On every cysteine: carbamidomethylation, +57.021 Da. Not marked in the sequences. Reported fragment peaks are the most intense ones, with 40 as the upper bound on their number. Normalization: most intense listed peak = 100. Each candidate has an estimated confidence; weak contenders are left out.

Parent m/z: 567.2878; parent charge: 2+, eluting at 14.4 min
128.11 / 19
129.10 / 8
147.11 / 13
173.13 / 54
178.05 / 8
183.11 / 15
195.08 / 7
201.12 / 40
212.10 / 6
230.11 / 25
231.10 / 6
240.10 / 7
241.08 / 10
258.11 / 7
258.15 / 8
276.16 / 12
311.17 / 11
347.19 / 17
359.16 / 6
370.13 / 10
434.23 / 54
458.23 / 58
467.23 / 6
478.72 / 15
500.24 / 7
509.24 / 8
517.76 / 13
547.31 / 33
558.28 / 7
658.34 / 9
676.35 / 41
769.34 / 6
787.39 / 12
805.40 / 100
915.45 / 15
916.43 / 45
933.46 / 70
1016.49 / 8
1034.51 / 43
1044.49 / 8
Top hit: VTQEELSAEK
Chance of being right: 99%
Modifications: none | Molecular formula: C47H80N12O20 | Mass error: -0.1 ppm | Share of listed intensity explained: 89% | Protein match: Membrane protein insertase YidC (YidC, Q1PZG1) | Location: 34-43 | Taxon: Kuenenia stuttgartiensis | Neutral mass: 1132.561 Da
Fragment ions:
y1 147.11
y2 276.16
y3 347.19
y4 434.23
y5 547.31
y6 676.35
y7 805.40
y8 933.46
y8^2 467.23
y9 1034.51
y9^2 517.76
b2 201.12
b4 458.23
b7 787.39
y1-H2O 129.10
y2-H2O 258.15
y6-H2O 658.34
y8-H2O 915.45
y8-NH3 916.43
y9-H2O 1016.49
y9-NH3^2 509.24
b2-H2O 183.11
b3-H2O 311.17
a2 173.13
parent-H2O^2 558.28
internal TQ-H2O 212.10
internal TQ 230.11
internal QE-H2O 240.10
internal QE 258.11
internal TQE 359.16
internal QEEL 500.24

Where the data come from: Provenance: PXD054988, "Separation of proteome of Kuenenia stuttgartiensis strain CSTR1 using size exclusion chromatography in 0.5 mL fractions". In terms of species, the sample is from Candidatus Kuenenia stuttgartensis. Sample conditions: run type: fraction series; strain: CSTR1; material: cell extract; extract: size exclusion fraction F3 (0.5 mL); fraction: F3. Proteins were subjected to digestion with trypsin. Instrument: Orbitrap Fusion, HCD.